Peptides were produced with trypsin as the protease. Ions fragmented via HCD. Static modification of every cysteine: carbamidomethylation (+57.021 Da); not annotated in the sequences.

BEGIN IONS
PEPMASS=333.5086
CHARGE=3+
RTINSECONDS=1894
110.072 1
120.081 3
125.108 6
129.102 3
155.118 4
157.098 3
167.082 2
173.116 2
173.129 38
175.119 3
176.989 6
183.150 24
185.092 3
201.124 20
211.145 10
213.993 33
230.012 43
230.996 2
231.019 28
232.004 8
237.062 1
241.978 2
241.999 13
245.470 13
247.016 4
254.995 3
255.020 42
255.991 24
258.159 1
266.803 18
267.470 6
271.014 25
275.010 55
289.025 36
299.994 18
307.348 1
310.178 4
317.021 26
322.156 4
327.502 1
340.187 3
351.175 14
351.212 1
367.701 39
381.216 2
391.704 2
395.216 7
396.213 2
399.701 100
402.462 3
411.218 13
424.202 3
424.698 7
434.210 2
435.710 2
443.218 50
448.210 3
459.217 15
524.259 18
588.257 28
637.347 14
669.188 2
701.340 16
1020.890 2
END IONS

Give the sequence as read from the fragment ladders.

Precursor (3+) at m/z 333.5086: neutral mass 997.504 Da.

y series (read from the C-terminus; start 19.018, water plus a proton):
y1 175.119: +156.101 = R
y2 322.156: +147.037 = M(+15.99)
y3 459.217: +137.061 = H
y4 588.257: +129.040 = E
y5 701.340: +113.083 = L/I
Delta (MH+ - last y): 297.17 = a gap of unknown composition

Combined: [297.17 Da]LEHM(+15.99)R. These steps give only the mass of each gap. L stands for leucine or isoleucine, which have the same mass.

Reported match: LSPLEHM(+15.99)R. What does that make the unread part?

The gap of 297.17 is LSP, calculated 297.169.
Calculated mass 997.502 Da; observed 997.504 Da.

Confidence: very high
What each peak is: y6²⁺ (399.701); y7²⁺ (443.218); y6-CH4SO²⁺ (367.701); a2 (173.129); y4 (588.257); b2 (201.124); y4-CH4SO (524.259); y6³⁺ (266.803); y5 (701.340); y3 (459.217); y5-CH4SO (637.347); y5²⁺ (351.175); y7-CH4SO²⁺ (411.218); y3-CH4SO (395.216); y2 (322.156); y1 (175.119); int PLE (340.187); y7-H2O²⁺ (434.210); y2-CH4SO (258.159); immonium H (110.072); precursor-H2O³⁺ (327.502)